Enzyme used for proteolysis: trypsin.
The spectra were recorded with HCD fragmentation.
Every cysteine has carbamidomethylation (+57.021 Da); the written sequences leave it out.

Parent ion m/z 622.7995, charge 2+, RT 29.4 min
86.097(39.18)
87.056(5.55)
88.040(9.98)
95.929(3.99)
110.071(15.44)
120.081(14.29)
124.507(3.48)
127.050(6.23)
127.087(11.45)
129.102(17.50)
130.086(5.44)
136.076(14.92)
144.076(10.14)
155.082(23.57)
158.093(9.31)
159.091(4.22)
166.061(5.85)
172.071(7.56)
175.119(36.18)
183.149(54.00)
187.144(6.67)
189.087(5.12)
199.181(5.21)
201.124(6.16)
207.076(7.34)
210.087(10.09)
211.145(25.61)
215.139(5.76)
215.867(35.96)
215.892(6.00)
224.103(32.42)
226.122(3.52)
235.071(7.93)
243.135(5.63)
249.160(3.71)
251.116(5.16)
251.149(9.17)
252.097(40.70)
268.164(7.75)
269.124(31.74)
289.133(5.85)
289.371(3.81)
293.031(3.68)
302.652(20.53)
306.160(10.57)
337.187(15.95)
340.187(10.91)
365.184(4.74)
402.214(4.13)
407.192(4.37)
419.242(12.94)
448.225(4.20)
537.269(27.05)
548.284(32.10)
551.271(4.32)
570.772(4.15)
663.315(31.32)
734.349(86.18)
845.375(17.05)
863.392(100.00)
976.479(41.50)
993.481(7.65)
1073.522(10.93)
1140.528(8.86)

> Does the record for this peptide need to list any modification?
No reportable modification.

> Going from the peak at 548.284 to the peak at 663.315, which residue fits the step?
The separation is 115.031, consistent with aspartate (D) at residue mass 115.027.

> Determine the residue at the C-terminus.
Arginine (R)

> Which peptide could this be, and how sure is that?
NGPLEADELMR, 99%

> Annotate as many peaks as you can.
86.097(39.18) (Imm-L/I)
87.056(5.55) (a1)
88.040(9.98) (Imm-D)
95.929(3.99) (none)
110.071(15.44) (none)
120.081(14.29) (none)
124.507(3.48) (none)
127.050(6.23) (none)
127.087(11.45) (int GP-28)
129.102(17.50) (none)
130.086(5.44) (none)
136.076(14.92) (none)
144.076(10.14) (a2)
155.082(23.57) (int GP)
158.093(9.31) (y1-17)
159.091(4.22) (none)
166.061(5.85) (none)
172.071(7.56) (b2)
175.119(36.18) (y1)
183.149(54.00) (int PL-28)
187.144(6.67) (none)
189.087(5.12) (none)
199.181(5.21) (none)
201.124(6.16) (none)
207.076(7.34) (none)
210.087(10.09) (none)
211.145(25.61) (int PL)
215.139(5.76) (int LE-28)
215.867(35.96) (none)
215.892(6.00) (none)
224.103(32.42) (none)
226.122(3.52) (none)
235.071(7.93) (none)
243.135(5.63) (int LE)
249.160(3.71) (none)
251.116(5.16) (b3-18)
251.149(9.17) (none)
252.097(40.70) (b3-17)
268.164(7.75) (int GPL)
269.124(31.74) (b3)
289.133(5.85) (y2-17)
289.371(3.81) (none)
293.031(3.68) (none)
302.652(20.53) (none)
306.160(10.57) (y2)
337.187(15.95) (none)
340.187(10.91) (int PLE)
365.184(4.74) (b4-17)
402.214(4.13) (y3-17)
407.192(4.37) (none)
419.242(12.94) (y3)
448.225(4.20) (none)
537.269(27.05) (y9^2)
548.284(32.10) (y4)
551.271(4.32) (none)
570.772(4.15) (none)
663.315(31.32) (y5)
734.349(86.18) (y6)
845.375(17.05) (y7-18)
863.392(100.00) (y7)
976.479(41.50) (y8)
993.481(7.65) (none)
1073.522(10.93) (y9)
1140.528(8.86) (none)

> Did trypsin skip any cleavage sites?
Missed sites: 0.

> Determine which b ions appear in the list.
b2 and b3.

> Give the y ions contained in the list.
y1, y2, y3, y4, y5, y6, y7, y8 and y9.

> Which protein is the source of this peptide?
Glucose-6-phosphate 1-dehydrogenase (EmuJ_000126400, A0A087VYS9), residues 488 to 498.